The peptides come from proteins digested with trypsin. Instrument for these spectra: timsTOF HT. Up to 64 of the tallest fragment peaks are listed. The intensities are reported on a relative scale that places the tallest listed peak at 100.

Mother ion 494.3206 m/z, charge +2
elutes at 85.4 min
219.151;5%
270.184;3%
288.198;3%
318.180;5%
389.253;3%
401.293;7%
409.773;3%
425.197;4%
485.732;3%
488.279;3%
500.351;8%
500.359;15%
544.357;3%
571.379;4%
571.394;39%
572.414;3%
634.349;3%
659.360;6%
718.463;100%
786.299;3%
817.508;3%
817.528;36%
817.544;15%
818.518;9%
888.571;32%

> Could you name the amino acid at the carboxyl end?
R, that is, arginine.

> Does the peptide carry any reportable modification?
None.

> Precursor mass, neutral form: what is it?
986.627 Da, calculated as (m/z − 1.00728) × 2.

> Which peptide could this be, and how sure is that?
VAVFAVLLR (prob. 0.99)

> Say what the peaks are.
{"270.18": "b3", "288.20": "y2", "318.18": "int(AVF)", "401.29": "y3", "488.28": "b5", "500.36": "y4", "571.39": "y5", "718.46": "y6", "817.53": "y7", "888.57": "y8"}

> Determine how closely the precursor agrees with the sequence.
Theory gives m/z 494.3211; the error is then -1.1 ppm.

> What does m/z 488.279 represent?
Identity of m/z 488.279: b5 - the first 5 residues (VAVFA), charge 1+.